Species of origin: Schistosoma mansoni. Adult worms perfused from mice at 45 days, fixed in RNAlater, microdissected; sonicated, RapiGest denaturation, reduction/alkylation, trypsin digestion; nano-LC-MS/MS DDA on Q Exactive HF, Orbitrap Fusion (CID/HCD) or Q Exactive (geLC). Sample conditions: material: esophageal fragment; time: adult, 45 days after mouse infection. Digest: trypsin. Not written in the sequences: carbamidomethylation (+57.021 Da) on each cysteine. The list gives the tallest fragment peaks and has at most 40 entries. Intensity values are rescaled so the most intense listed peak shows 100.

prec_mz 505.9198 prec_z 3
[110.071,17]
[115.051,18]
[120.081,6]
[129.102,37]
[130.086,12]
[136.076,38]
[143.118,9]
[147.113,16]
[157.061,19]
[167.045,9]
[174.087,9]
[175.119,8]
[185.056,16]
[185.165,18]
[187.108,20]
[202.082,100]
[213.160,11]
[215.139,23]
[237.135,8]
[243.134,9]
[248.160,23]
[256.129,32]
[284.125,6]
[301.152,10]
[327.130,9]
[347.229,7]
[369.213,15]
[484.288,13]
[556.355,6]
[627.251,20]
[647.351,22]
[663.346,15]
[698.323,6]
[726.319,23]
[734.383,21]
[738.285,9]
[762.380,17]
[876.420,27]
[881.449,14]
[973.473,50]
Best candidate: SNVLEPNDYHVTK (confidence 99%)
Share of listed intensity explained: 72% | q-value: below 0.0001 | From protein: Acyl-coenzyme A thioesterase 8 (A0A5K4F0G6) | Protein positions: 69-81 | Species: Schistosoma mansoni
Fragment annotation: Imm-H 110.071; y1-H2O 129.102; y1-NH3 130.086; Imm-Y 136.076; y1 147.113; a2 174.087; b2-NH3 185.056; int(VL-CO) 185.165; b2 202.082; int(VL) 213.160; int(LE-CO) 215.139; int(HV) 237.135; int(LE) 243.134; y2 248.160; b3-NH3 284.125; b3 301.152; int(PND) 327.130; y3 347.229; y4 484.288; int(PNDYH) 627.251; y5 647.351; int(PNDYHV) 726.319; y6 762.380; y7 876.420; y8 973.473